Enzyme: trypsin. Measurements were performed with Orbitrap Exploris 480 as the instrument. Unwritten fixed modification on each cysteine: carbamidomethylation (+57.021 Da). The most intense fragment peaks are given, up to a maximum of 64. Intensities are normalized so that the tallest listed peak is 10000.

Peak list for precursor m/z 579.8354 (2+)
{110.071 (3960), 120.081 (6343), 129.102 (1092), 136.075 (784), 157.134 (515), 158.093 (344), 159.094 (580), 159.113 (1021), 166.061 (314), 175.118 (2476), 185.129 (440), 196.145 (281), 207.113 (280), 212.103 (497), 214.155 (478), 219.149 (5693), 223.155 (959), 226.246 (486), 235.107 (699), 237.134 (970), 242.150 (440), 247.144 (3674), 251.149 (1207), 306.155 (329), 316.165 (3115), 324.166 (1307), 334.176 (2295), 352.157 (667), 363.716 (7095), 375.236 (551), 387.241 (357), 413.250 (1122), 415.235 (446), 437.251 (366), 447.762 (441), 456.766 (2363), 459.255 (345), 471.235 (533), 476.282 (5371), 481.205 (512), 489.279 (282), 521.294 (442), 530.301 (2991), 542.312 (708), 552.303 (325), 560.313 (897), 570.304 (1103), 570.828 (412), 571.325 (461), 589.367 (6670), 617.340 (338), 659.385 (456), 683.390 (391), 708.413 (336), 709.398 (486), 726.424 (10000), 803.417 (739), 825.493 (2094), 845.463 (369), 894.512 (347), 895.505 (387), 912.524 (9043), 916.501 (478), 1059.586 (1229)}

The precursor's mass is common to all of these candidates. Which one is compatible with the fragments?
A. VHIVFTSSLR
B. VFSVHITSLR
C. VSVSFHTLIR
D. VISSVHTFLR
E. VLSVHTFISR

Best fit: B
How many b and y ions does each candidate match? 5 for A, 16 for B, 4 for C, 3 for D and 4 for E.

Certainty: secure, 99%
Fragment assignments: 110.07 -> imm(H), 120.08 -> imm(F), 158.09 -> y1-NH3, 175.12 -> y1, 207.11 -> FS-CO internal, 219.15 -> a2, 223.16 -> HI-CO internal, 235.11 -> FS internal, 237.13 -> VH internal, 247.14 -> b2, 251.15 -> HI internal, 306.16 -> SVH-H2O internal, 316.17 -> b3-H2O, 324.17 -> SVH internal, 334.18 -> b3, 363.72 -> y6²⁺, 375.24 -> y3, 413.25 -> y7²⁺, 415.24 -> b4-H2O, 437.25 -> SVHI internal, 447.76 -> y8-H2O²⁺, 456.77 -> y8²⁺, 459.26 -> y4-NH3, 471.24 -> FSVH internal, 476.28 -> y4, 521.29 -> y9-H2O²⁺, 530.30 -> y9²⁺, 542.31 -> a5, 570.30 -> b5, 570.83 -> parent-H2O²⁺, 571.33 -> parent-NH3²⁺, 589.37 -> y5, 683.39 -> b6, 708.41 -> y6-H2O, 709.40 -> y6-NH3, 726.42 -> y6, 825.49 -> y7, 894.51 -> y8-H2O, 895.51 -> y8-NH3, 912.52 -> y8, 1059.59 -> y9